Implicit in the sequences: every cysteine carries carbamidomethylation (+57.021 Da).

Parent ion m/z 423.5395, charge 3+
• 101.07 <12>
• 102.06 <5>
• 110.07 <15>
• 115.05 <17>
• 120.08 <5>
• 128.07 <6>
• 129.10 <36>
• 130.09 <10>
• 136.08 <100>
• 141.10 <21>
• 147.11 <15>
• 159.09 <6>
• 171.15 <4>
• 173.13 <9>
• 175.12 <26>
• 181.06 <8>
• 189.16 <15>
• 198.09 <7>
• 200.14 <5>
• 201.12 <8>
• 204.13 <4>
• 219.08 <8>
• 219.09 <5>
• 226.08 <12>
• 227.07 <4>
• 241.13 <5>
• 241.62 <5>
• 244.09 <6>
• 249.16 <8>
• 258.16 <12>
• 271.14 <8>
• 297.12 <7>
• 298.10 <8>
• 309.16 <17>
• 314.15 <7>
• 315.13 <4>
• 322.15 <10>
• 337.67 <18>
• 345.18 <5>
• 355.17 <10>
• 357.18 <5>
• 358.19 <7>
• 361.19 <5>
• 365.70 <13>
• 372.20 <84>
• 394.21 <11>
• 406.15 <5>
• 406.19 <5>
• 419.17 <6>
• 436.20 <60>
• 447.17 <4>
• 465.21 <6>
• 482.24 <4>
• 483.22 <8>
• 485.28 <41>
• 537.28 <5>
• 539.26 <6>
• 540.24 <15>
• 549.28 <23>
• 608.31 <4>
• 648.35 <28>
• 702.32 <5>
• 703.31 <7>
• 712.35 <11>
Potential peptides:
  QDAK[GG]YLNM[Oxidation]R (confidence 99%)
Mods: a diglycine remnant of ubiquitin on K4 and oxidation on M8; Calculated monoisotopic mass: 1267.5979 Da; Precursor mass error: -1.0 ppm; Backbone bonds with an ion: 7 of 8; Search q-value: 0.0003; Protein: Vesicle-trafficking protein SEC22b (SEC22B, O75396); Location: 182-190; Precursor neutral mass: 1267.597 Da; Order not shown by the fragments: Q1-D2
Annotated peaks: 101.07: a1, 136.08: immonium Y, 175.12: y1, 226.08: b2-H2O, 227.07: b2-NH3, 244.09: b2, 258.16: y2-CH4SO, 297.12: b3-H2O, 298.10: b3-NH3, 315.13: b3, 322.15: y2, 372.20: y3-CH4SO, 419.17: y3-NH3, 436.20: y3, 485.28: y4-CH4SO, 539.26: b4-H2O, 540.24: b4-NH3, 549.28: y4, 648.35: y5-CH4SO, 702.32: b5-H2O, 703.31: b5-NH3, 712.35: y5

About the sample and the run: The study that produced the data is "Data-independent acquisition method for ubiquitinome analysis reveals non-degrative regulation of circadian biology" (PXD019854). Species of origin: Homo sapiens. Conditions of this sample: strain: U2OS; material: cells; treatment: MG132 (proteasome inhibitor); dose: 10 µM; time: 4 h; medium: DMEM with 10% fetal bovine serum; extract: diGly (K-ε-GG) antibody enrichment; fraction: pool P2. Cleaved with trypsin. Peptides were fragmented with HCD and the spectra were recorded on Q Exactive.